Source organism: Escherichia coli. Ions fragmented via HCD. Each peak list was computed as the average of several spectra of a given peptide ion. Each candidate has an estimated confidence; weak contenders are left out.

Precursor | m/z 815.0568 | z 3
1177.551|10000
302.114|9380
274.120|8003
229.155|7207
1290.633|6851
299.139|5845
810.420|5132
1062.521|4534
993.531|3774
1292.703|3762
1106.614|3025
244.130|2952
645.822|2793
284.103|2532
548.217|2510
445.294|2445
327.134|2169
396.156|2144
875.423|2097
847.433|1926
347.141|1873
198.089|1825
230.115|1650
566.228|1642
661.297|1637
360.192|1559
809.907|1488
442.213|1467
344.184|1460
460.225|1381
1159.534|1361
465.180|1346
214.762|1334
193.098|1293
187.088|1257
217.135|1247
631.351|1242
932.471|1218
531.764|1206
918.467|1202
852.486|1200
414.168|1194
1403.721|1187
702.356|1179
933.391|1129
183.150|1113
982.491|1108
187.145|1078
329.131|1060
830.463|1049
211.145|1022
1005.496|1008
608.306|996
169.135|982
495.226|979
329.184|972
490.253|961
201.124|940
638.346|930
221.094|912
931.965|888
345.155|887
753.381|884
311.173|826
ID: DWYTLM(+15.99)NTIINGSASEADAARK
Confidence: high
Elemental formula: C104H163N29O37S
Calculated mass: 2442.1485 Da
Protein's organism: Escherichia coli
Ion assignments:
1177.551|10000 unknown
302.114|9380 b2
274.120|8003 a2
229.155|7207 unknown
1290.633|6851 unknown
299.139|5845 unknown
810.420|5132 unknown
1062.521|4534 y11
993.531|3774 unknown
1292.703|3762 unknown
1106.614|3025 unknown
244.130|2952 unknown
645.822|2793 unknown
284.103|2532 b2-H2O
548.217|2510 b4-H2O
445.294|2445 y4
327.134|2169 unknown
396.156|2144 unknown
875.423|2097 unknown
847.433|1926 y8
347.141|1873 unknown
198.089|1825 unknown
230.115|1650 unknown
566.228|1642 b4
661.297|1637 b5-H2O
360.192|1559 unknown
809.907|1488 unknown
442.213|1467 unknown
344.184|1460 unknown
460.225|1381 unknown
1159.534|1361 y12-NH3
465.180|1346 b3
214.762|1334 unknown
193.098|1293 unknown
187.088|1257 unknown
217.135|1247 unknown
631.351|1242 y6
932.471|1218 unknown
531.764|1206 y11²⁺
918.467|1202 y9
852.486|1200 unknown
414.168|1194 unknown
1403.721|1187 unknown
702.356|1179 unknown
933.391|1129 unknown
183.150|1113 unknown
982.491|1108 unknown
187.145|1078 unknown
329.131|1060 unknown
830.463|1049 unknown
211.145|1022 unknown
1005.496|1008 y10
608.306|996 unknown
169.135|982 unknown
495.226|979 unknown
329.184|972 internal-NTI
490.253|961 unknown
201.124|940 unknown
638.346|930 unknown
221.094|912 unknown
931.965|888 unknown
345.155|887 unknown
753.381|884 unknown
311.173|826 internal-NTI-H2O